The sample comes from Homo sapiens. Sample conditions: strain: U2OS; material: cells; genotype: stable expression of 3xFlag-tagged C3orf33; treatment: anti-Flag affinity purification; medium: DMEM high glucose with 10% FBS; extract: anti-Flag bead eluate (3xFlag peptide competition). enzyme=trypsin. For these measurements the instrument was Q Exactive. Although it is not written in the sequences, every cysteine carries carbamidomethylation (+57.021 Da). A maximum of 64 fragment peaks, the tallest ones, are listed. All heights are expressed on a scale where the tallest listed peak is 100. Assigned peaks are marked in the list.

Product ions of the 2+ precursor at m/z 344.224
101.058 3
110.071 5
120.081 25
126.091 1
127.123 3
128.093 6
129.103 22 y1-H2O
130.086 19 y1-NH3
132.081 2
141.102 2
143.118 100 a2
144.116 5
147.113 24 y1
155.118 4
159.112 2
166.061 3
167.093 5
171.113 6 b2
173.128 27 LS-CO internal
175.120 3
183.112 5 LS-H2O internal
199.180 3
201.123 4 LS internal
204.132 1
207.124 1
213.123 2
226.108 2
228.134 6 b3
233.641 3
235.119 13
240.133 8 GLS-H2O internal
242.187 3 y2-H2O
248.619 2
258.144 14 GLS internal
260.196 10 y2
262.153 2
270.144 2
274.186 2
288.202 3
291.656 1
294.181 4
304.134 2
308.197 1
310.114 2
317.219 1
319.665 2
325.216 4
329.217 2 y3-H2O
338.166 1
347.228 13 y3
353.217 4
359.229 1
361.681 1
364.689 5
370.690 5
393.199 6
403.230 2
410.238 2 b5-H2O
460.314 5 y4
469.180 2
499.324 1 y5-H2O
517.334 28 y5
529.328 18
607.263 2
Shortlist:
1. GLGLSLK [30%]
2. GLGISIK [30%]
3. GLGLSIK [30%]
These differ only by I and L, which have the same mass.
Measured neutral mass: 686.433 Da